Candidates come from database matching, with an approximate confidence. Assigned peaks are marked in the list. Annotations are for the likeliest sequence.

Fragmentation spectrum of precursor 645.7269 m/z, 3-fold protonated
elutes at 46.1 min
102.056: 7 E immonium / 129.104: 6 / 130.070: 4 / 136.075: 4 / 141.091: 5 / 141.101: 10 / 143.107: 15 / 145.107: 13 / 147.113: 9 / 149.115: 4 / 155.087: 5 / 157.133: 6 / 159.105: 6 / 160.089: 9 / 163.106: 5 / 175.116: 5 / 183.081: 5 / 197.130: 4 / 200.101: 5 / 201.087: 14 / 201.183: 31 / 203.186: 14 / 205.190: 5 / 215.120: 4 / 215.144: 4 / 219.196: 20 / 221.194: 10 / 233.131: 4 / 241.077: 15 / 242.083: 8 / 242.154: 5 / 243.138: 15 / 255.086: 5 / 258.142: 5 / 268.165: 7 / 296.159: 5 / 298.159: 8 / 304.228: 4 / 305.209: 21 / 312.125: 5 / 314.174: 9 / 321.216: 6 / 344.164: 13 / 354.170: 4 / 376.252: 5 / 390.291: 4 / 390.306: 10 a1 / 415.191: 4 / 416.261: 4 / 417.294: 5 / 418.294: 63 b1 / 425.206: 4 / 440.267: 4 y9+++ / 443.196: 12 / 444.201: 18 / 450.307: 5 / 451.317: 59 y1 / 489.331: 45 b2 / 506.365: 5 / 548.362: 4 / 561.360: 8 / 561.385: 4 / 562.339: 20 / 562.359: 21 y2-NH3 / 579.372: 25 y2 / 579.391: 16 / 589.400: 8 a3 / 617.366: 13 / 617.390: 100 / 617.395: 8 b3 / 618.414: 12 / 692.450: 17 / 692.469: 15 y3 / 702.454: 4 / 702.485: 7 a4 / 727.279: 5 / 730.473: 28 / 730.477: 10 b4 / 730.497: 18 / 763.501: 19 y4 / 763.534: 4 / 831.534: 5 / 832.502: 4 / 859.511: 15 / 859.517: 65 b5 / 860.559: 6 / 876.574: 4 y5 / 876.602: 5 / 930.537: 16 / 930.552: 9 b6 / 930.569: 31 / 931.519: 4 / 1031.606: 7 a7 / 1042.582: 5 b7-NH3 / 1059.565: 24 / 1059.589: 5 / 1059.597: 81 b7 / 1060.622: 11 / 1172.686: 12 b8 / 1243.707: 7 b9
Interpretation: [iTRAQ8plex]-IAQLEAELALQK[iTRAQ8plex]
Conf.: confident, 99%
PTMs: an iTRAQ 8-plex tag on the N-terminus and an iTRAQ 8-plex tag on K12
Theoretical neutral mass: 1934.1662 Da
Precursor error: -3.8 ppm
Intensity explained: 38%
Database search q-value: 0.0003
Protein: Pre-mRNA-splicing regulator WTAP (Wtap, Q9ER69)
Species: Mus musculus
Stretches of unproven order: none

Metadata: The sample material stems from Mus musculus. The sample: material: cultured fibroblast cells; time: 24 h treatment; medium: DMEM with 10% fetal bovine serum; mixed in run: normal NIH-3T3 and Ras-transformed NIH-3T3 cells treated with vehicle (DMSO), geldanamycin, PU-H71 or pochoxime A. Enzyme: trypsin. The spectra were recorded on TripleTOF 5600.